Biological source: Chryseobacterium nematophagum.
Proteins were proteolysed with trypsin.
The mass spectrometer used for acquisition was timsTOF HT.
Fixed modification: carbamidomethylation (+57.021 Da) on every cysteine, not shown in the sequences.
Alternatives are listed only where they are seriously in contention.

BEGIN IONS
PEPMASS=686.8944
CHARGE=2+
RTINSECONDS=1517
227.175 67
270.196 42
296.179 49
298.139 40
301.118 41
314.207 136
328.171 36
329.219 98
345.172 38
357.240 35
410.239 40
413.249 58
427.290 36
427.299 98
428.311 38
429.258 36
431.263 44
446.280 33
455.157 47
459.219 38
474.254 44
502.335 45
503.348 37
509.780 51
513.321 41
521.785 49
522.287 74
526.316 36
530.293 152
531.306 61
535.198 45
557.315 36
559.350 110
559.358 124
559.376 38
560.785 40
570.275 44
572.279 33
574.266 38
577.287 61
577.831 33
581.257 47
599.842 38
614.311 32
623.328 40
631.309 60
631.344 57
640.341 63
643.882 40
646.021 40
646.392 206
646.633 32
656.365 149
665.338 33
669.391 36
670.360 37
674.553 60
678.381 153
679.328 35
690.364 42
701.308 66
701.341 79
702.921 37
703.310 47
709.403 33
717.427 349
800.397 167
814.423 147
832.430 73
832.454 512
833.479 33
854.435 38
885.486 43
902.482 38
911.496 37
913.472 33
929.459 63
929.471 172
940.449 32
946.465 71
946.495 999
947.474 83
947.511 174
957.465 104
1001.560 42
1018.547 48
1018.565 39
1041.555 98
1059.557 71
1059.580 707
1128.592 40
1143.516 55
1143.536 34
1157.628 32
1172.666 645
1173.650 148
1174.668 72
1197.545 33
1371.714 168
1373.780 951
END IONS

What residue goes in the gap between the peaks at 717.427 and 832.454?
Observed 115.027, residue mass 115.027, matched to aspartate (D).

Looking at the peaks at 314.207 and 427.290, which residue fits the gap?
The gap amounts to 113.083; the matching residue is leucine or isoleucine (L/I) at residue mass 113.084.

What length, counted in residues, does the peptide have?
The peptide is 13 residues long.

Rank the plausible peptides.
SIIINDASGKQVK
Estimated probability: 0.99
Close rivals: none found

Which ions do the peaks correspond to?
int. II at 227.175; b3 at 314.207; int. GKQV at 413.249; b4 at 427.290; y4 at 502.335; y10-NH3++ at 521.785; y10++ at 530.293; y5 at 559.358; y11-H2O++ at 577.831; y6 at 646.392; b6 at 656.365; precursor-NH3++ at 678.381; y7 at 717.427; b8 at 814.423; y8 at 832.454; b9-NH3 at 854.435; y9-NH3 at 929.471; y9 at 946.495; y10 at 1059.580; y11 at 1172.666